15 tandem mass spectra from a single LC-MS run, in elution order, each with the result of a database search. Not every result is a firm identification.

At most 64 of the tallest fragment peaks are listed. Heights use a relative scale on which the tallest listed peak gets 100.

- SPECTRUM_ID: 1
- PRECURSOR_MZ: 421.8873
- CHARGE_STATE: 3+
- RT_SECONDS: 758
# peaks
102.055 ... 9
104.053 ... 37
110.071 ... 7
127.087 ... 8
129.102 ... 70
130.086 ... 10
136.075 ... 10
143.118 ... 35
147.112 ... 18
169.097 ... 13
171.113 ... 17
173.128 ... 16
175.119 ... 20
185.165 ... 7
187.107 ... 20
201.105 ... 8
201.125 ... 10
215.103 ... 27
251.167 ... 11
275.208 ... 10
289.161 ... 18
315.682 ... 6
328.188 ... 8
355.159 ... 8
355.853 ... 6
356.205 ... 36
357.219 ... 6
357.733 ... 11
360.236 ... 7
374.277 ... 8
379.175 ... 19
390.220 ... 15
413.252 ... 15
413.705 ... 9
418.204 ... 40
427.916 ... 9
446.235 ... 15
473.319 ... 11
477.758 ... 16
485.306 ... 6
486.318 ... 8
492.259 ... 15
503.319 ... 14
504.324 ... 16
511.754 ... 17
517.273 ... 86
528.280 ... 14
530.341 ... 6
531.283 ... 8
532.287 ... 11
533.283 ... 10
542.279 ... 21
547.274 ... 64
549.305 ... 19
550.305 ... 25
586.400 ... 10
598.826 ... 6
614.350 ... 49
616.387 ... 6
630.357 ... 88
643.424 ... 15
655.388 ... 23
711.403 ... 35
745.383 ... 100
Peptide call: AVAMSSTDGLRR [0.90]
Precursor error: -0.0 ppm
Marked peaks: 104.053 immonium M, 143.118 a2, 171.113 b2, 175.119 y1, 251.167 y4++, 446.235 y8++, 511.754 y9++, 547.274 y10++
Probable second peptide in the scan: VDIVENR, 2+, precursor 422.73. Ions: 215.103 b2, 289.161 y2, 328.188 b3, 418.204 y3, 517.273 y4, 630.357 y5, 745.383 y6

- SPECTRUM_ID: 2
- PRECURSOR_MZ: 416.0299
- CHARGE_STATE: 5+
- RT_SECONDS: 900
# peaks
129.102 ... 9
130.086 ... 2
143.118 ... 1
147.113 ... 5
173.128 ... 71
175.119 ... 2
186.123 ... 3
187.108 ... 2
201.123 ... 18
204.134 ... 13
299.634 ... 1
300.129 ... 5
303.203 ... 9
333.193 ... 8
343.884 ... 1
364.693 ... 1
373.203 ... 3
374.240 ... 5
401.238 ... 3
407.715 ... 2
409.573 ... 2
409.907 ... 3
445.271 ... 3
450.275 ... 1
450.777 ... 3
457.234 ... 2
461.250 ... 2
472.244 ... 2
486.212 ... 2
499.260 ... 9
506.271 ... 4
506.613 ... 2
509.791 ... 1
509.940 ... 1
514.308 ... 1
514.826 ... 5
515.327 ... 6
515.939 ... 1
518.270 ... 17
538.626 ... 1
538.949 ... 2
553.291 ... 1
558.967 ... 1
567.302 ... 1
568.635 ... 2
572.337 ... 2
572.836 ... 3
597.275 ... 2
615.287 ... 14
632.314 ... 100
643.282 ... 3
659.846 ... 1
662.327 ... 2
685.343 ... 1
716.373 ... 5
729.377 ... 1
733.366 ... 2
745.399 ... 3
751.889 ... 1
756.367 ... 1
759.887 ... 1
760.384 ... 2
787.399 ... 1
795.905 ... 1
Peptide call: AGRVDYKVDKNANISAAVGK [0.90]
Precursor error: +0.4 ppm
Marked peaks: 129.102 y1-H2O, 130.086 y1-NH3, 147.113 y1, 186.123 y2-H2O, 187.108 y2-NH3, 204.134 y2, 303.203 y3, 374.240 y4, 445.271 y5, 499.260 b5, 662.327 b6, 716.373 b13++
Probable second peptide in the scan: SLNGQWK, 2+, precursor 416.72. Ions: 201.123 b2, 333.193 y2, 461.250 y3, 518.270 y4, 632.314 y5, 745.399 y6

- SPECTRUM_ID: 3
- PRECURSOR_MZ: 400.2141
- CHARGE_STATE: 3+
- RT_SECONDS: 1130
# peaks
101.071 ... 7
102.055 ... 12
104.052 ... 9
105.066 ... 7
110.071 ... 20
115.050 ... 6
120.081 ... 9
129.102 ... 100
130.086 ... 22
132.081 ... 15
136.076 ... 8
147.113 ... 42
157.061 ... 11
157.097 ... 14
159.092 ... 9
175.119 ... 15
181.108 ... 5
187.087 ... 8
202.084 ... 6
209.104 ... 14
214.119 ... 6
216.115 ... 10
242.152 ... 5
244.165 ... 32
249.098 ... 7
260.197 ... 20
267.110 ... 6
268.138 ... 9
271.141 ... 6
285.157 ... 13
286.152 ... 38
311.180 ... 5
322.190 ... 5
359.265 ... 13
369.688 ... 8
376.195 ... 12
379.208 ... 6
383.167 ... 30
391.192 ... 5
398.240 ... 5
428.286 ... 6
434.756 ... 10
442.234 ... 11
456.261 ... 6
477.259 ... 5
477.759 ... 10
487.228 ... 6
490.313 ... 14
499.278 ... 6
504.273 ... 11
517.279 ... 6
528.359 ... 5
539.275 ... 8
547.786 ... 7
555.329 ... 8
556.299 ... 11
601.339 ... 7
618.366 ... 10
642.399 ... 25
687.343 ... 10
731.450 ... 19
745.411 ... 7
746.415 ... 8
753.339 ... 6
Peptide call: SNEHLQMVLK [0.99]
Precursor error: +2.4 ppm
Marked peaks: 101.071 immonium Q, 102.055 immonium E, 104.052 immonium M, 110.071 immonium H, 129.102 y1-H2O, 130.086 y1-NH3, 147.113 y1, 202.084 b2, 260.197 y2, 359.265 y3, 379.208 internal HLQ, 434.756 y7++, 499.278 y8++, 547.786 y9-NH3++, 556.299 y9++, 601.339 y5-NH3, 618.366 y5, 731.450 y6

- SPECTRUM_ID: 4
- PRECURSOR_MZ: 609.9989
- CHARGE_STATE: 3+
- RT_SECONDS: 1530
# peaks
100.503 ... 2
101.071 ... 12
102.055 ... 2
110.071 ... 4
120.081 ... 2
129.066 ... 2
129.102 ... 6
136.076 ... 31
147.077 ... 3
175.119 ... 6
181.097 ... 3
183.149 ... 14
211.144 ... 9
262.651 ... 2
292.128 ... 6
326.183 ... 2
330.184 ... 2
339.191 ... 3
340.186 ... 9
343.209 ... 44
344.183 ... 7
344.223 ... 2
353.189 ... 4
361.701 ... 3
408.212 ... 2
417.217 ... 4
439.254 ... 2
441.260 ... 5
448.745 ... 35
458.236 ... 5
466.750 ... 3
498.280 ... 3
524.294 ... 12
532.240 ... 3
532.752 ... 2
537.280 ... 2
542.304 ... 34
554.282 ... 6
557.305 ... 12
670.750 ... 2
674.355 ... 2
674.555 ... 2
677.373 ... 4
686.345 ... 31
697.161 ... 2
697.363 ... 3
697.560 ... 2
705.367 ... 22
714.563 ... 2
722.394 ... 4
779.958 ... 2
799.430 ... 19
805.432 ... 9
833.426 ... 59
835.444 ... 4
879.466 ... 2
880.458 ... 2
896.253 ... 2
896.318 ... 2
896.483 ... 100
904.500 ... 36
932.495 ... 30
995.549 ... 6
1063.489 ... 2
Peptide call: RVGGATYQVPLEVDPAR [0.99]
Precursor error: +6.0 ppm
Marked peaks: 101.071 immonium Q, 102.055 immonium E, 120.081 b2-NH3++, 129.066 internal GA, 136.076 immonium Y, 175.119 y1, 183.149 internal PL-CO, 211.144 internal PL, 262.651 b6-H2O++, 292.128 internal YQ, 326.183 y3-NH3, 340.186 internal PLE, 343.209 y3, 344.183 b7-H2O++, 353.189 b7++, 408.212 b8-H2O++, 417.217 b8++, 439.254 internal VPLE, 441.260 b5, 448.745 y8++, 458.236 y4, 466.750 b9++, 498.280 y9++, 524.294 b6-H2O, 542.304 b6, 554.282 internal PLEVD, 557.305 y5, 677.373 a7, 686.345 y6, 705.367 b7, 799.430 y7, 805.432 a8, 833.426 b8, 896.483 y8, 904.500 a9, 932.495 b9, 995.549 y9

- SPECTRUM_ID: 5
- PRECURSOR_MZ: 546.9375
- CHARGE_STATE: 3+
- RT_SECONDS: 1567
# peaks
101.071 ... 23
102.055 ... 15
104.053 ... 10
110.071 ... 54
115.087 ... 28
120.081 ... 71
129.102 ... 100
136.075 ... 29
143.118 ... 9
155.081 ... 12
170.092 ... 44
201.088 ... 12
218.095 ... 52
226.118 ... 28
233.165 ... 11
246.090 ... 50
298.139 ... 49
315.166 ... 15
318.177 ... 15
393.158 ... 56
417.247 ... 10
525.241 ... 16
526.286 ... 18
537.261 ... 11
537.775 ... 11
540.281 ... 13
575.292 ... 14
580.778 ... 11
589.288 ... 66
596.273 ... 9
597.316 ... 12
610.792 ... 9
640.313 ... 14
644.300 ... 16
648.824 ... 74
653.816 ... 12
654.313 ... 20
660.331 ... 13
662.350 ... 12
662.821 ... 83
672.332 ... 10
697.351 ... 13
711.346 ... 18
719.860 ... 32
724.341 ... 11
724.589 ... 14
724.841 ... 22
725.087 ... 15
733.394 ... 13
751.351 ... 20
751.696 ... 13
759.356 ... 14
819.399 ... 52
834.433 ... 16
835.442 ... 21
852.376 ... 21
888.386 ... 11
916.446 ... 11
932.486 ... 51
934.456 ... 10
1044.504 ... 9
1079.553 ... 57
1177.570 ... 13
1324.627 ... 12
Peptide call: NMFIKEREEFPQA [0.90]
Precursor error: +2.1 ppm
Marked peaks: 101.071 immonium Q, 102.055 immonium E, 104.053 immonium M, 120.081 immonium F, 201.088 y2-NH3, 218.095 a2, 246.090 b2, 298.139 y3-NH3, 315.166 y3, 393.158 b3, 580.778 b9-NH3++, 589.288 b9++, 653.816 b10-H2O++, 654.313 b10-NH3++, 662.821 b10++, 697.351 y11++, 711.346 b11++, 1177.570 b9, 1324.627 b10

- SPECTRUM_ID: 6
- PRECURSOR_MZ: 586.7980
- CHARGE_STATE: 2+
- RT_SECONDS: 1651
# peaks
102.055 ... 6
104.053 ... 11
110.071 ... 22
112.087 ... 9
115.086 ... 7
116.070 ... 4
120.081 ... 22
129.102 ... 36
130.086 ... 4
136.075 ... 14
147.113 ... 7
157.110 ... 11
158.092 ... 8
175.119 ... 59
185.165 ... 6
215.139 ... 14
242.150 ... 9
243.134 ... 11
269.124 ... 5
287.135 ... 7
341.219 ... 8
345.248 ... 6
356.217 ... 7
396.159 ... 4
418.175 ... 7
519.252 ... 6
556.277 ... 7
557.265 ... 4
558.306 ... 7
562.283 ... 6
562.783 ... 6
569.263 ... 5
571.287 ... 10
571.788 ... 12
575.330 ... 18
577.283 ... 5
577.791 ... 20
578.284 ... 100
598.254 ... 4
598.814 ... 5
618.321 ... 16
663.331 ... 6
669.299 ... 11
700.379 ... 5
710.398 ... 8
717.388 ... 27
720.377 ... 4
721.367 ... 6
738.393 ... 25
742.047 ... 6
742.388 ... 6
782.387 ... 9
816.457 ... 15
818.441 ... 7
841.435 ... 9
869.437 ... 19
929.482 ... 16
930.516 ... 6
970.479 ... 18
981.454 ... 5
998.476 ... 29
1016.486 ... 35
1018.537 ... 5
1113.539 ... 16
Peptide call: RSFLAYMER [0.99]
Precursor error: +0.5 ppm
Marked peaks: 102.055 immonium E, 104.053 immonium M, 112.087 immonium R-NH3, 120.081 immonium F, 136.075 immonium Y, 157.110 y1-H2O, 158.092 y1-NH3, 175.119 y1, 287.135 y2-NH3, 418.175 y3-NH3, 558.306 b5-NH3, 575.330 b5, 577.791 p-H2O++, 578.284 p-NH3++, 669.299 y5, 710.398 a6, 720.377 b6-H2O, 721.367 b6-NH3, 738.393 b6, 782.387 y6, 841.435 a7, 869.437 b7, 970.479 a8, 981.454 b8-NH3, 998.476 b8, 1016.486 y8

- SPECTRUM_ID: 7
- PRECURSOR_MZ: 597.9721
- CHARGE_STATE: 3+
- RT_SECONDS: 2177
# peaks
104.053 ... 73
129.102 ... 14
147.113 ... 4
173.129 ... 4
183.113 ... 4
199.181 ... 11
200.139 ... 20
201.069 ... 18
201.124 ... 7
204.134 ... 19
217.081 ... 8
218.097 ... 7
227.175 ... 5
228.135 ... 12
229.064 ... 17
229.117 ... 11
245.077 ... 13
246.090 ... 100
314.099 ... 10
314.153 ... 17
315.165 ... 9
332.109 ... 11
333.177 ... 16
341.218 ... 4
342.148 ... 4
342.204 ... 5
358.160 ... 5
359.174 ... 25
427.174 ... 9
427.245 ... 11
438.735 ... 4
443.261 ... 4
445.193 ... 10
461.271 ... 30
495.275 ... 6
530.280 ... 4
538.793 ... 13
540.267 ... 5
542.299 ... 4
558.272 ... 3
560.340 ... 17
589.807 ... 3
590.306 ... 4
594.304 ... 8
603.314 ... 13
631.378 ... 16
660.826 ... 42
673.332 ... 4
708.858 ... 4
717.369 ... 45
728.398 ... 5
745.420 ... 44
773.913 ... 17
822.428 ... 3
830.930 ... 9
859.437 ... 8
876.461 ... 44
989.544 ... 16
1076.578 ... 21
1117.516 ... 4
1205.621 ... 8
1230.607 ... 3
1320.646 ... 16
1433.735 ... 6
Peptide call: MAGVIERNGSWTAIMR [0.60] or something else [0.40]
Marked peaks: 104.053 immonium M, 228.135 internal AGV, 341.218 internal AGVI, 342.204 internal VIE, 359.174 b4, 660.826 y11++, 708.858 y12-NH3++, 717.369 y12++, 830.930 y15++, 1320.646 y11, 1433.735 y12

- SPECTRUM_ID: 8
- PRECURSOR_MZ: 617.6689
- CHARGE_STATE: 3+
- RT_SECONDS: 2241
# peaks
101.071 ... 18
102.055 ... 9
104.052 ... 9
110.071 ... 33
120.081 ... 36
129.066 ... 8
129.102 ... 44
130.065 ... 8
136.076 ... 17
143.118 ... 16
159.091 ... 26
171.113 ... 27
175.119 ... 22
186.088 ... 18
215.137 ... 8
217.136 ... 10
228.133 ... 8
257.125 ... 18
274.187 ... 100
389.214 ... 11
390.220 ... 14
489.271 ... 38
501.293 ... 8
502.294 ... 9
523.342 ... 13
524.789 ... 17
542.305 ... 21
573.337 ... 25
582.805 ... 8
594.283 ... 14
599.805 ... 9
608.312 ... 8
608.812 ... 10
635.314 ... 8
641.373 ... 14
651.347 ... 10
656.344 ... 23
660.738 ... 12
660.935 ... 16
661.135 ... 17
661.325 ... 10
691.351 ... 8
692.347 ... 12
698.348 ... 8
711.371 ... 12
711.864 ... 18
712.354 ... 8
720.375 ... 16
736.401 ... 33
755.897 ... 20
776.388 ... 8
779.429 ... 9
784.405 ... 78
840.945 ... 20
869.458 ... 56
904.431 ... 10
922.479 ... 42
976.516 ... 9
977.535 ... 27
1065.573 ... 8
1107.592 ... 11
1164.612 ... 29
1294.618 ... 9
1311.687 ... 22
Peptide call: LGLGAQFGGKWYALDVR [0.99]
Precursor error: +0.5 ppm
Marked peaks: 101.071 immonium Q, 120.081 immonium F, 129.066 internal GA, 136.076 immonium Y, 143.118 a2, 159.091 immonium W, 171.113 b2, 175.119 y1, 228.133 internal GLG, 257.125 internal GAQ, 274.187 y2, 389.214 y3, 502.294 y4, 573.337 y5, 656.344 y11++, 711.371 y12-H2O++, 711.864 y12-NH3++, 720.375 y12++, 736.401 y6, 755.897 y13++, 784.405 y14++, 840.945 y15++, 869.458 y16++, 922.479 y7, 1107.592 y9, 1164.612 y10, 1311.687 y11

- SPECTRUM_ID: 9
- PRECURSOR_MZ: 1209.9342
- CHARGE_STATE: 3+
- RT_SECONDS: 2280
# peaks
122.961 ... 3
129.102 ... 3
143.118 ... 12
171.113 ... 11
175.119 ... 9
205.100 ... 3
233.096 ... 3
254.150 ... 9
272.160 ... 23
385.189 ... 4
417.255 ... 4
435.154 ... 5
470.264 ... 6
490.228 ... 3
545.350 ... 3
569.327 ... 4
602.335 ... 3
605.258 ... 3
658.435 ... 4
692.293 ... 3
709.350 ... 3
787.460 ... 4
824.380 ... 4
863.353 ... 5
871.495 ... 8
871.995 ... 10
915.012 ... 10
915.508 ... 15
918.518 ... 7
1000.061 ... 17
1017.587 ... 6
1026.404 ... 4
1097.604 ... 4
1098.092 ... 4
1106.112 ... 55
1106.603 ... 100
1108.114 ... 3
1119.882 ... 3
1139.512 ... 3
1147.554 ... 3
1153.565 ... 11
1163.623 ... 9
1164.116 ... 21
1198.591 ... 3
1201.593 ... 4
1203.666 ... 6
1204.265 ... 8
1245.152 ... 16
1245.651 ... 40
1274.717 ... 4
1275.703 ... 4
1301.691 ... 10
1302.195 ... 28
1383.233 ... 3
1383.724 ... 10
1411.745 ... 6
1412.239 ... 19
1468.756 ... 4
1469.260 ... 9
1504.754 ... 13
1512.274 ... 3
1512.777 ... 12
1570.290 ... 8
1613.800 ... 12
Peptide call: AVTMSDSNGYIYDPDGISPEKLAWVMELKNKR [0.99]
Precursor error: +1.6 ppm
Marked peaks: 143.118 a2, 171.113 b2, 175.119 y1, 205.100 internal TM-CO, 233.096 internal TM, 254.150 b3-H2O, 272.160 b3, 385.189 b4-H2O, 417.255 y3, 435.154 internal TMSD, 490.228 b5, 545.350 y4, 602.335 y9++, 605.258 b6, 658.435 y5, 692.293 b7, 863.353 b9, 871.495 y14++, 871.995 y14++ iso1, 915.012 y15++, 915.508 y15++ iso1, 918.518 y7, 1000.061 y17++, 1017.587 y8, 1026.404 b10, 1097.604 y19-NH3++, 1106.112 y19++, 1139.512 b11, 1163.623 y20++, 1164.116 y20++ iso1, 1203.666 y9, 1204.265 p-NH3+++, 1245.152 y21++, 1245.651 y21++ iso1, 1274.717 y10, 1301.691 y22++, 1302.195 y22++ iso1, 1383.233 y23++, 1411.745 y24++, 1412.239 y24++ iso1, 1468.756 y25++, 1469.260 y25++ iso1, 1512.274 y26++

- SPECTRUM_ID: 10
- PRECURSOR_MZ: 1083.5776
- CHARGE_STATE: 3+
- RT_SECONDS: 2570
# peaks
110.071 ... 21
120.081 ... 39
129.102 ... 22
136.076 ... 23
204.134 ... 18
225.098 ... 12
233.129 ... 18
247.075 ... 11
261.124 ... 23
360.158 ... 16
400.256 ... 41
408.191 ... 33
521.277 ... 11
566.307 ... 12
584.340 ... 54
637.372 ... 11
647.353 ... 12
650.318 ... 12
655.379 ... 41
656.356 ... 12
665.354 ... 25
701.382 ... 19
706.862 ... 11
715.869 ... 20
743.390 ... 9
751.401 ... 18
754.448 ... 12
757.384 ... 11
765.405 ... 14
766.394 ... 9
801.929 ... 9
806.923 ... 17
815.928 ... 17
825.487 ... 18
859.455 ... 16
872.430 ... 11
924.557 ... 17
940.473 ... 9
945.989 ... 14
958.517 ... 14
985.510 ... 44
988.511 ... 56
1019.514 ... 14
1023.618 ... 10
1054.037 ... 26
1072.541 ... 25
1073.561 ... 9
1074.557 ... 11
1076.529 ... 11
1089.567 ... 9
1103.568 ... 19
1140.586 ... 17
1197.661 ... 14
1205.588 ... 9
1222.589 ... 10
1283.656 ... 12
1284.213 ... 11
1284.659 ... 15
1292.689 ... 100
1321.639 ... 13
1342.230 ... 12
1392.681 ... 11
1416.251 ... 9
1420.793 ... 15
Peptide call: LGFTFVPTGETTLERNDVLTVVGTPENLTK [0.60] or something else [0.40]
Marked peaks: 120.081 immonium F, 129.102 y1-H2O, 566.307 b5, 637.372 a6, 647.353 b6-H2O, 665.354 b6, 701.382 y6, 859.455 y8, 958.517 y9, 1283.656 y24-H2O++, 1292.689 y24++, 1342.230 y25++

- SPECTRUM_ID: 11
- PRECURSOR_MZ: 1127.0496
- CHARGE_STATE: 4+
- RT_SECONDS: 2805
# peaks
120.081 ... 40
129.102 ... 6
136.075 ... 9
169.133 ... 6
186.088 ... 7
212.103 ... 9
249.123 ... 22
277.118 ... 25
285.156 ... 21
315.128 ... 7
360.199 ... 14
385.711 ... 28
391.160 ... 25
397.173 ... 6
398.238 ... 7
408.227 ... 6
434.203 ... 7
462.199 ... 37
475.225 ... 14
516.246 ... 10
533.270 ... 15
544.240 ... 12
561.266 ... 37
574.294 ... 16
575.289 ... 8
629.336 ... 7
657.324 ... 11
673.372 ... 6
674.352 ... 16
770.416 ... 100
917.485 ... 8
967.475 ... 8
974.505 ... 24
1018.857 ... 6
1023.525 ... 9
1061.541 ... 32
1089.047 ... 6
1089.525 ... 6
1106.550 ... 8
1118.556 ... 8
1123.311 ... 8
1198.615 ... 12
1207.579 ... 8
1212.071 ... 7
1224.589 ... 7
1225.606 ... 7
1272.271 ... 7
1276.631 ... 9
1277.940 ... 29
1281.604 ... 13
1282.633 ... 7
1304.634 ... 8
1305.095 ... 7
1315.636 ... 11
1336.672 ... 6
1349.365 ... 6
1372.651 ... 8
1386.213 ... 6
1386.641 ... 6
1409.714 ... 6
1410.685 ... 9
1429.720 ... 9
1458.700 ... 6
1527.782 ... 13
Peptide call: FENAVIPNPVTVNKDMTLEEVHQIMMDQGYSGFPVVDANR [0.90]
Precursor error: +4.2 ppm
Marked peaks: 120.081 immonium F, 136.075 immonium Y, 186.088 internal NA, 212.103 internal PN, 249.123 a2, 277.118 b2, 285.156 internal NAV, 315.128 internal ENA, 360.199 y3, 385.711 y7++, 391.160 b3, 398.238 internal NAVI, 408.227 internal PNPV, 434.203 a4, 462.199 b4, 475.225 y4, 533.270 a5, 544.240 b5-NH3, 561.266 b5, 574.294 y5, 657.324 b6-NH3, 674.352 b6, 770.416 y7, 917.485 y8, 974.505 y9, 1061.541 y10, 1207.579 y32+++, 1224.589 y11, 1277.940 y34+++, 1315.636 y35+++

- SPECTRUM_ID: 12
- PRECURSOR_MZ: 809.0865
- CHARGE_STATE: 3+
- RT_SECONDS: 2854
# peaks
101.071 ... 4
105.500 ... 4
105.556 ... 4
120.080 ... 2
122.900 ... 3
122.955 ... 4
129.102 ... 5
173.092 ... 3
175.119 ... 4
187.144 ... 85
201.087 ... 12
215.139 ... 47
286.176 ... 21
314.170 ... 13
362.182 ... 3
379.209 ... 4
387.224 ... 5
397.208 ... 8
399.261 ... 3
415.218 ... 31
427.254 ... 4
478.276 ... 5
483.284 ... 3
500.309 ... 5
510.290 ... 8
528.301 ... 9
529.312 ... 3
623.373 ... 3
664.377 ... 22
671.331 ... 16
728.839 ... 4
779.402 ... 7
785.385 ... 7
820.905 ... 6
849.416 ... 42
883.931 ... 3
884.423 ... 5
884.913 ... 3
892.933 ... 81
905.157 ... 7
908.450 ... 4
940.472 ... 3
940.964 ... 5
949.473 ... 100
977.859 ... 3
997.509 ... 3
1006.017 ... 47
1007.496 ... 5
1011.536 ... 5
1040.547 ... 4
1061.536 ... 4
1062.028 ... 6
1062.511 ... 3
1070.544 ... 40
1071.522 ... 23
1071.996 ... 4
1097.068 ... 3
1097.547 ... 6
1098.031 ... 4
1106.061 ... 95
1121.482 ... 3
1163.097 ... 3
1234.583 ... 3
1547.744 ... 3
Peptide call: TLAEILSGAIDRNYEDSVVFGR [0.99]
Precursor error: +3.8 ppm
Marked peaks: 120.080 immonium F, 173.092 internal AE-CO, 175.119 y1, 187.144 a2, 201.087 internal AE, 215.139 b2, 286.176 b3, 314.170 internal LAE, 362.182 y3-NH3, 379.209 y3, 387.224 a4, 397.208 b4-H2O, 415.218 b4, 427.254 internal LAEI, 478.276 y4, 500.309 a5, 510.290 b5-H2O, 528.301 b5, 623.373 b6-H2O, 664.377 y6, 671.331 y11++, 728.839 y12++, 779.402 y7, 785.385 y13++, 820.905 y14++, 849.416 y15++, 883.931 y16-H2O++, 884.423 y16-NH3++, 892.933 y16++, 908.450 y8, 940.472 y17-H2O++, 940.964 y17-NH3++, 949.473 y17++, 997.509 y18-NH3++, 1006.017 y18++, 1061.536 y19-H2O++, 1062.028 y19-NH3++, 1070.544 y19++, 1097.547 b20++, 1106.061 y20++

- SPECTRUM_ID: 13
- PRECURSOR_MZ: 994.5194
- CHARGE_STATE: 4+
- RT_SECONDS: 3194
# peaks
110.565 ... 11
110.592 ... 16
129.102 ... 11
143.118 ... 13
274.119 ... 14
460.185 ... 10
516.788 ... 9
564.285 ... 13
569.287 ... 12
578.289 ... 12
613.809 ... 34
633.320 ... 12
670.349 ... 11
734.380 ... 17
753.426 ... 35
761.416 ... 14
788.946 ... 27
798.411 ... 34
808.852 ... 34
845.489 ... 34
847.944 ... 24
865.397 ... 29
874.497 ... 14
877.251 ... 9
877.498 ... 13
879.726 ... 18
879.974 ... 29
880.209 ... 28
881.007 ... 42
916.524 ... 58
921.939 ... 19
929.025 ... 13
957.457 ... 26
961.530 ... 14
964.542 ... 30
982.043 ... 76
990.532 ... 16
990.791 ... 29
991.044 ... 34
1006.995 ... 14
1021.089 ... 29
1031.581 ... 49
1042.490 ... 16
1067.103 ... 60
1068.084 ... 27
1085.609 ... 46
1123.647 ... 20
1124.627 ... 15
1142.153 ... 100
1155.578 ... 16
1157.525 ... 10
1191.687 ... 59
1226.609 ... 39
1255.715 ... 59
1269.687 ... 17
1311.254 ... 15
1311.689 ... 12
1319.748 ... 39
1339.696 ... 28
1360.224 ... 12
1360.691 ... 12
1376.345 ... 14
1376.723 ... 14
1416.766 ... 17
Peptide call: SWADPRPEQASFEDLLAVMAALAPGHRFTLTPARPR [0.90]
Precursor error: +2.8 ppm
Marked peaks: 274.119 b2, 460.185 b4, 753.426 y13++, 788.946 y14++, 808.852 b14++, 845.489 y15++, 865.397 b15++, 881.007 y16++, 916.524 y17++, 921.939 b16++, 957.457 b17++, 982.043 y18++, 1006.995 b18++, 1031.581 y19++, 1067.103 y20++, 1123.647 y21++, 1226.609 b23-H2O++

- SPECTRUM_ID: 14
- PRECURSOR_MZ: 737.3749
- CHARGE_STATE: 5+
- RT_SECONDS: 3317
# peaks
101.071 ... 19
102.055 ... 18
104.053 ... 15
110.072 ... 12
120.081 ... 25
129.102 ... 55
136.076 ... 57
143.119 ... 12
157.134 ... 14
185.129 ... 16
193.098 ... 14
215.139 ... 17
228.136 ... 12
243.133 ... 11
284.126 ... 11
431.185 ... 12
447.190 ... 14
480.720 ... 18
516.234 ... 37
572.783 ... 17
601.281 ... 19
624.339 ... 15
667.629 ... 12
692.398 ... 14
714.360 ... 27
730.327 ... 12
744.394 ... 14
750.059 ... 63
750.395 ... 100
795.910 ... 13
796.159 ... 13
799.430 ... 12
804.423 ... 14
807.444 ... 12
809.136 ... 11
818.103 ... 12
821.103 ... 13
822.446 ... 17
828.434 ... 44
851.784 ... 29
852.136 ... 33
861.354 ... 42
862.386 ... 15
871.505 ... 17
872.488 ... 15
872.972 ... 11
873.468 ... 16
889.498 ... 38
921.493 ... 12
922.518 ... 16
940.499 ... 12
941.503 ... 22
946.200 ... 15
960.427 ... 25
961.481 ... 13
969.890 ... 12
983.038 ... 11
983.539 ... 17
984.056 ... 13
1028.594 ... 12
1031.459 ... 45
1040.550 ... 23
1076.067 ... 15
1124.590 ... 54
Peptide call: ETRPDMMVALAGYPADYVEAFKEAGVDIFIHVK [0.90]
Precursor error: +4.6 ppm
Marked peaks: 102.055 a1, 104.053 immonium M, 110.072 immonium H, 120.081 immonium F, 129.102 y1-H2O, 136.076 immonium Y, 157.134 internal AL-CO, 185.129 internal AL, 215.139 y5+++, 228.136 internal AGV, 284.126 internal PAD, 431.185 b7++, 447.190 internal YPAD, 480.720 b8++, 516.234 b9++, 572.783 b10++, 730.327 b6, 750.059 y20+++, 750.395 y20+++ iso1, 804.423 y21+++, 861.354 b7, 871.505 y7, 941.503 y26+++, 960.427 b8, 983.038 y17++, 983.539 y17++ iso1, 1031.459 b9, 1040.550 y18++, 1076.067 y19++, 1124.590 y20++

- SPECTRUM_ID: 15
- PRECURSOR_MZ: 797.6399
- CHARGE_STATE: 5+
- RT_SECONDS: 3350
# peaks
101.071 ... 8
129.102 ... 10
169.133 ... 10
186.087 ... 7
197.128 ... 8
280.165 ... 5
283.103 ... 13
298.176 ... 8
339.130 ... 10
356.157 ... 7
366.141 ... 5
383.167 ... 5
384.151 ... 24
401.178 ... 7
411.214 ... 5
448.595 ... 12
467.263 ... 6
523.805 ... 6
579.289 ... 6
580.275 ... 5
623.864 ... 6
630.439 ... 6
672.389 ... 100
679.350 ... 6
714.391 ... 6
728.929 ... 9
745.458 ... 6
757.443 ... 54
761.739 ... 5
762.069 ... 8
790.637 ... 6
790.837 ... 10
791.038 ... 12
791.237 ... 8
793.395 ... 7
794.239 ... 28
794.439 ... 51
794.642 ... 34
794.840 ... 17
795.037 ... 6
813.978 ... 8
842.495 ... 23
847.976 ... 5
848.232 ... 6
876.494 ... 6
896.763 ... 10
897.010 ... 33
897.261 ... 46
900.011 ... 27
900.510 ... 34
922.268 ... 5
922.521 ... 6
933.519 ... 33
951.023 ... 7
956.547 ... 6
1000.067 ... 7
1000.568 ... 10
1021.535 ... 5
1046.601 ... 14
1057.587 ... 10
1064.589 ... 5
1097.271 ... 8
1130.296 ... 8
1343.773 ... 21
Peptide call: QGNTPVVDLDSKLYKLVDSLDGLGLPSLIGMDKLTLR [0.90]
Precursor error: -0.5 ppm
Marked peaks: 101.071 a1, 169.133 internal PV-CO, 186.087 b2, 197.128 internal PV, 280.165 internal TPV-H2O, 283.103 b3-NH3, 298.176 internal TPV, 383.167 b4-H2O, 384.151 b4-NH3, 401.178 b4, 448.595 y12+++, 467.263 y8++, 523.805 y9++, 579.289 b6-H2O, 580.275 b6-NH3, 623.864 y11++, 672.389 y12++, 728.929 y13++, 745.458 y6, 757.443 y14++, 794.239 p-NH3^5, 794.439 p-NH3^5 iso1, 794.642 p-NH3^5 iso2, 794.840 p-NH3^5 iso3, 813.978 y15++, 842.495 y16++, 876.494 y7, 900.011 y17++, 900.510 y17++ iso1, 933.519 y8, 956.547 y18++, 1000.067 y19++, 1000.568 y19++ iso1, 1046.601 y9, 1057.587 y20++, 1343.773 y12

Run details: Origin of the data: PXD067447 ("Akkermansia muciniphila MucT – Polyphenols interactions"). This one is from Akkermansia muciniphila ATCC BAA-835. The protein sample was treated with trypsin for digestion. Note that the data were acquired on Orbitrap Exploris 480 with HCD fragmentation.